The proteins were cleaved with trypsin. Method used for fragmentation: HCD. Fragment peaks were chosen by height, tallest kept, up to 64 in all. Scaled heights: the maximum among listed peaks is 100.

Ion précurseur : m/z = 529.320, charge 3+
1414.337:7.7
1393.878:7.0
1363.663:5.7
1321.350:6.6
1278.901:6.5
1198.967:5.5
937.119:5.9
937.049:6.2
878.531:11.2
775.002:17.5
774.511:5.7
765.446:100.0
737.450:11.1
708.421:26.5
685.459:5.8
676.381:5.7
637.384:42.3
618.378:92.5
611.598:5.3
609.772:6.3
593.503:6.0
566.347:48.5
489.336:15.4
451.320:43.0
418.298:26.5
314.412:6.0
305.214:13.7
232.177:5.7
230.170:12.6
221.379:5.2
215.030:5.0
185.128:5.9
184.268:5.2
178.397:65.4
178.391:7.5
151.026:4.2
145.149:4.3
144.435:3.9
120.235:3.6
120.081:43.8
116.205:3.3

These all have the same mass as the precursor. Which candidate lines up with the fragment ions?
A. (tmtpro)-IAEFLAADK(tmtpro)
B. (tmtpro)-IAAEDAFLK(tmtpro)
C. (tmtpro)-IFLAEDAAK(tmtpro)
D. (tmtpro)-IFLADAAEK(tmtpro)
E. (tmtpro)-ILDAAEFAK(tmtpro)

The peptide is (tmtpro)-IAEFLAADK(tmtpro) (A).

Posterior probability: 99%
Ions assigned:
- 451.320: y1
- 566.347: y2
- 637.384: y3
- 708.421: y4
- 418.298: b1
- 489.336: b2
- 618.378: b3
- 765.446: b4
- 878.531: b5
- 737.450: a4
- 185.128: int(LA)
- 120.081: F immonium
- 305.214: cleaved tag